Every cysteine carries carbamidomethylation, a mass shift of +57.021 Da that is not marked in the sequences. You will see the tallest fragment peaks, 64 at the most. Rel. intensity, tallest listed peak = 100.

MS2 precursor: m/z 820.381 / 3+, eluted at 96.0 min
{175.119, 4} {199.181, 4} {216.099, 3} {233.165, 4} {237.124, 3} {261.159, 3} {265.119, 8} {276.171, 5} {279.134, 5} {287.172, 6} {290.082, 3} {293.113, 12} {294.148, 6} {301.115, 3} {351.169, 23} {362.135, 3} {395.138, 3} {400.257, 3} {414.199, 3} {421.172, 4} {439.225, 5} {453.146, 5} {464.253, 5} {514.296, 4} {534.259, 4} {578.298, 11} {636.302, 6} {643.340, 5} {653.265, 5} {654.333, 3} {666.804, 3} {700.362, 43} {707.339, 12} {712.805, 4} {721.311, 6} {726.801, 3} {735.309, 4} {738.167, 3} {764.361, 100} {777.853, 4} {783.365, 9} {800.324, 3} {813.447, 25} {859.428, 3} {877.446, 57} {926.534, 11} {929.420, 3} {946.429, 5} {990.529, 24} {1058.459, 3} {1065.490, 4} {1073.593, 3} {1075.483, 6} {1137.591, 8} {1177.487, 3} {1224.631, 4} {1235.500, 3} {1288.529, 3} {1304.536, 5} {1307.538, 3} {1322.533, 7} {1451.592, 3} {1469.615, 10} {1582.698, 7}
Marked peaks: 294.15 is y2 | 351.17 is y3 | 464.25 is y4 | 578.30 is y5 | 707.34 is y6 | 764.36 is y7 | 877.45 is y8 | 439.23 is y8^2 | 990.53 is y9 | 1137.59 is y10 | 1224.63 is y11 | 276.17 is b2 | 654.33 is b5 | 783.37 is b6 | 946.43 is b7 | 1075.48 is b8 | 1235.50 is b9 | 1322.53 is b10 | 1469.62 is b11 | 735.31 is b11^2 | 1582.70 is b12 | 287.17 is y3-CH4SO | 400.26 is y4-CH4SO | 514.30 is y5-CH4SO | 643.34 is y6-CH4SO | 700.36 is y7-CH4SO | 813.45 is y8-CH4SO | 859.43 is y8-H2O | 926.53 is y9-CH4SO | 1073.59 is y10-CH4SO | 1058.46 is b8-NH3 | 1304.54 is b10-H2O | 653.27 is b10-NH3^2 | 1451.59 is b11-H2O | 726.80 is b11-NH3^2 | 216.10 is internal-NT | 233.17 is internal-FL-CO | 237.12 is internal-TY-CO | 261.16 is internal-FL | 265.12 is internal-TY | 290.08 is internal-EC | 293.11 is internal-YE | 301.12 is internal-GEN | 395.14 is internal-CSF | 414.20 is internal-LGEN | 453.15 is internal-YEC
Candidate: FKNTYEYECSFLLGENIGM[+15.9949]K
Conf.: secure, 99%
Mods: oxidation on M19; Molecular formula: C110H163N25O35S2; Calculated monoisotopic mass: 2458.1185 Da; Intensity explained: 87%; Cleavages seen: 15 of 19; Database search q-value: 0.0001; Observed mass: 2458.121 Da

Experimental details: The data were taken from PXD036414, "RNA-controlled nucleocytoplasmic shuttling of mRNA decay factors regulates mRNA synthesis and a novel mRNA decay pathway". The sample is from Saccharomyces cerevisiae. Conditions of this sample: treatment: anti-FLAG pull-down (bait Xrn1-FLAG); extract: SDS-PAGE in-gel tryptic digest. Peptides were produced with trypsin as the protease. The instrument was Q Exactive, and the fragmentation method was HCD.